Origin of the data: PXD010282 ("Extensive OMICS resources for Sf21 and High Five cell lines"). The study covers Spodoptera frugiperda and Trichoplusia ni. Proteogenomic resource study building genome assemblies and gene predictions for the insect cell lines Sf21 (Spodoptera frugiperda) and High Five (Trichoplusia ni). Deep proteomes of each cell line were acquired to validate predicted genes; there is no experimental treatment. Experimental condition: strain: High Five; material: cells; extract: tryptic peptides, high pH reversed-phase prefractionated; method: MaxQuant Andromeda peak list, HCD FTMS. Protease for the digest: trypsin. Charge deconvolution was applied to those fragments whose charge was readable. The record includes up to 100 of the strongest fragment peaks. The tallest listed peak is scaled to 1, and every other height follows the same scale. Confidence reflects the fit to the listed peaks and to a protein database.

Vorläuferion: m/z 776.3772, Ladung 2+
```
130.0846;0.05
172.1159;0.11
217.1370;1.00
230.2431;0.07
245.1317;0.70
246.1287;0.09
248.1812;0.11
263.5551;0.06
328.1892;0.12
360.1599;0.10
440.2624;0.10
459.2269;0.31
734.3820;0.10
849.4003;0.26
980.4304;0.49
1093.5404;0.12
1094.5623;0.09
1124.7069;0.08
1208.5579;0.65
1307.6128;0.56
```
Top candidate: MLVDIMDMEDLVK (near certain, 99%)
PTMs: none | Mass error: +0.3 ppm | Cleavages seen: 6 of 12 | Residues whose order the peaks leave open: M1-L2, M8-K13
Marked peaks: 130.08 y1-NH3, 217.14 a2, 245.13 b2, 328.19 int(LVD), 360.16 int(DIM), 459.23 b4, 734.38 y6, 849.40 y7, 980.43 y8, 1093.54 y9, 1208.56 y10, 1307.61 y11